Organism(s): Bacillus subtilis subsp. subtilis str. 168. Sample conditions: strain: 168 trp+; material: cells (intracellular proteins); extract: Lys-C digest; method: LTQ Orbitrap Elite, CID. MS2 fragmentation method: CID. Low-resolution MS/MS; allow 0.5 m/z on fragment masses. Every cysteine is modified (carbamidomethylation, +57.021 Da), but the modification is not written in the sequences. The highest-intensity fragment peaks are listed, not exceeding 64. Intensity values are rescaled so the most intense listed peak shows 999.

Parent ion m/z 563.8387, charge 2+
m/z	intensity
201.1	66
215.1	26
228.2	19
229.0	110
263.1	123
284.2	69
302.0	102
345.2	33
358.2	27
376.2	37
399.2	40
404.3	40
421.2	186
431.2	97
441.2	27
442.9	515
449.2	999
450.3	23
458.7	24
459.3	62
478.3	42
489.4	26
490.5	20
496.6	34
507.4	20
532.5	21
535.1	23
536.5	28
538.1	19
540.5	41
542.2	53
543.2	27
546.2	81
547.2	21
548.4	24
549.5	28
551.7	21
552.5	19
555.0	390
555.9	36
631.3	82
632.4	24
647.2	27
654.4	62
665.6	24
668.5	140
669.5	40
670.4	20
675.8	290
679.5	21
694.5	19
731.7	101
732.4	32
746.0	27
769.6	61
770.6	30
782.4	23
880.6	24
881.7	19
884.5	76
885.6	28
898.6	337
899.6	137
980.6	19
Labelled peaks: y3 = 345.2, y6 = 668.5, y7 = 769.6, y8 = 898.6, b2 = 229.0, b3 = 358.2, b4 = 459.3, b7 = 782.4, b9 = 980.6, y2-H2O = 228.2, y8-H2O = 880.6, a2 = 201.1, a4 = 431.2, prec-H2O(2+) = 555.0, y7 iso1 = 770.6, y8 iso1 = 899.6
Assignment: VEETPLIVVK (high)
Elemental formula: C52H91N11O16; Backbone bonds with an ion: 5 of 9; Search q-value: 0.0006; From protein: Transcriptional repressor NrdR (nrdR, Q45549)